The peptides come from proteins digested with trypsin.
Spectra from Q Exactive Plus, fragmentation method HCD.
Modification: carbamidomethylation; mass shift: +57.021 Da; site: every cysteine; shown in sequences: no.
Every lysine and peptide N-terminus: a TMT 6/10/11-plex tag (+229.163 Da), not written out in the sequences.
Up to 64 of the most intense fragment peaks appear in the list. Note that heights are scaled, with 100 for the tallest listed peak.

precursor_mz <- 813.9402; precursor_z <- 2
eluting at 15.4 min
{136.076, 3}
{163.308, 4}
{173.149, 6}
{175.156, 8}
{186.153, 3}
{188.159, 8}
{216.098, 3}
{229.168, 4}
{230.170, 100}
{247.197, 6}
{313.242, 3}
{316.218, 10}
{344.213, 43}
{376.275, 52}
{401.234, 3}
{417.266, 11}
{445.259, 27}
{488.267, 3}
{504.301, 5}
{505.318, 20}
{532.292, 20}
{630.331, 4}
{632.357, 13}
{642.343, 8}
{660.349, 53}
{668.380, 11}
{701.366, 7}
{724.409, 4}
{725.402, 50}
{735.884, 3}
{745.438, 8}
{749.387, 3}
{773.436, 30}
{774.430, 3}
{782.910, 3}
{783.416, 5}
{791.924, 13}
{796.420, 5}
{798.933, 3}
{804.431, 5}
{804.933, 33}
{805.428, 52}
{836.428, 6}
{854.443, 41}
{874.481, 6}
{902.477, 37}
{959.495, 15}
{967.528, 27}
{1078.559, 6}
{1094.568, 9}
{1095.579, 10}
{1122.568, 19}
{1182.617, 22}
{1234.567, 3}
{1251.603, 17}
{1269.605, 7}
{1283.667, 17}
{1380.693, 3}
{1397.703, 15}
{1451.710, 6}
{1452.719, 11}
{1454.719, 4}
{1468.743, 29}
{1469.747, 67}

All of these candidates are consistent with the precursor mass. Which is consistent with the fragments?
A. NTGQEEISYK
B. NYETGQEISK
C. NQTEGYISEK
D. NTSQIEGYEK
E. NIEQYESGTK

Which one? D, NTSQIEGYEK. Totals of matched b and y ions: 8 for A, 5 for B, 7 for C, 18 for D and 5 for E.

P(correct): 0.99
Ions assigned:
mz,ion
136.076,Imm-Y
216.098,internal SQ
230.170,tag ion
316.218,a1
344.213,b1
376.275,y1
417.266,a2
445.259,b2
504.301,a3
505.318,y2
532.292,b3
632.357,a4
660.349,b4
668.380,y3
725.402,y4
745.438,a5
773.436,b5
804.933,parent-H2O 2+
805.428,parent-NH3 2+
836.428,y5-H2O
854.443,y5
874.481,a6
902.477,b6
959.495,b7
967.528,y6
1078.559,y7-NH3
1094.568,a8
1095.579,y7
1122.568,b8
1182.617,y8
1234.567,b9-NH3
1251.603,b9
1283.667,y9